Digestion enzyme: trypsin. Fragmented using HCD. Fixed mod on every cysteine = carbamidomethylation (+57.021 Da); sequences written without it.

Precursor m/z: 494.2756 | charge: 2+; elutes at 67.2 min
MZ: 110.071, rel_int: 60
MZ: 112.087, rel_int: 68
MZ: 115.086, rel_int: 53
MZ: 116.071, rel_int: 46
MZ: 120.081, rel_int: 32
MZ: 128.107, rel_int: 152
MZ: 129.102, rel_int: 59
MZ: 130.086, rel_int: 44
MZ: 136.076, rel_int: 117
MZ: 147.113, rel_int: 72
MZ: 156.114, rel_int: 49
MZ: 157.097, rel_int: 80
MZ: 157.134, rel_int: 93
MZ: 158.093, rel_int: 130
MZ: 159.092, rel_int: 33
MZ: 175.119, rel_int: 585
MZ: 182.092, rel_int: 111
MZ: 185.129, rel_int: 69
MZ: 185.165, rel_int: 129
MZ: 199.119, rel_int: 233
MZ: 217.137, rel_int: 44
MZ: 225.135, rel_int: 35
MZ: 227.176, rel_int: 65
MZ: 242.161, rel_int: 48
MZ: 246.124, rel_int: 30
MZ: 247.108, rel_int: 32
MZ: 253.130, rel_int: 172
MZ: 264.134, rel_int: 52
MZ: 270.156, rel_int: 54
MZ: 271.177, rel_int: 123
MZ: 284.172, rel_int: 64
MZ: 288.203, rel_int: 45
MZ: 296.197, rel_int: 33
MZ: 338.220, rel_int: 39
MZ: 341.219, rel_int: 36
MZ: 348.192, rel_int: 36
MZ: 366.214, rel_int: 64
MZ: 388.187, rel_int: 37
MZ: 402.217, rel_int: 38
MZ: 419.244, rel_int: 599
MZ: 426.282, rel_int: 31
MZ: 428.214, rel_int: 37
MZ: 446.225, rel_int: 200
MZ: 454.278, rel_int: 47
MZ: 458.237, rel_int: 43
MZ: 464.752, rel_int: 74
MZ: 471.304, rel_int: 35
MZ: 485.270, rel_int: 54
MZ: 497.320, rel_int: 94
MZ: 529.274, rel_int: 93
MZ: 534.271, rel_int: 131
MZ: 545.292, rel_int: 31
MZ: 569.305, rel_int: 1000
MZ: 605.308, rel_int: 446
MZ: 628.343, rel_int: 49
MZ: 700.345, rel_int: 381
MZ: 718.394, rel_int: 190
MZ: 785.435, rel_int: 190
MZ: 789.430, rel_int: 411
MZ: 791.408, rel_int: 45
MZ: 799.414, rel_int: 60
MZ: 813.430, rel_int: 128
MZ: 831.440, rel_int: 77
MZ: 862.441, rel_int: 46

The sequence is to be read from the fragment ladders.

The precursor sits at m/z 494.2756 with charge 2+, so the neutral mass is 986.537 Da.

Take water plus a proton (19.018) as the start and read the y series from the C-terminus:
y1 175.119: +156.101 = R
y2 288.203: +113.084 = L/I
y3 419.244: +131.041 = M
y4 534.271: +115.027 = D
y5 605.308: +71.037 = A
y6 718.394: +113.086 = L/I
y7 789.430: +71.036 = A
Beyond the last y ion, up to the whole peptide (MH+): 198.11 = a gap that may be P + T (this step gives no order)

Stepping through the b ions from the N-terminus, beginning from a proton (1.007):
b(n) 199.119: +198.112 = a gap that may be P + T (this step gives no order)
b(n) 270.156: +71.037 = A
b(n) 454.278: +184.122 = a gap that may be A + L/I (this step gives no order)
b(n) 569.305: +115.027 = D
b(n) 700.345: +131.040 = M
b(n) 813.430: +113.085 = L/I
Last b -> MH+ - H2O (whole peptide): 156.10 = R

These steps get as far as {198.112}ALADMLR, leaving the gaps open. I and L are not distinguished.

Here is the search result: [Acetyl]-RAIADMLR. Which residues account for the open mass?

- [Acetyl]-R: calculated 198.112, observed 198.112
Peptide mass: 986.533 Da (calculated).

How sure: 0.99
Ion assignments:
569.305 → b5
419.244 → y3
175.119 → y1
605.308 → y5
789.430 → y7
700.345 → b6
199.119 → b1
718.394 → y6
785.435 → a7
253.130 → b2-NH3
534.271 → y4
158.093 → y1-NH3
813.430 → b7
271.177 → y2-NH3
157.134 → int AI-CO
185.129 → int AI
112.087 → imm. R-NH3
366.214 → b3-NH3
270.156 → b2
485.270 → precursor-H2O 2+
242.161 → a2
454.278 → b4
288.203 → y2
402.217 → y3-NH3
426.282 → a4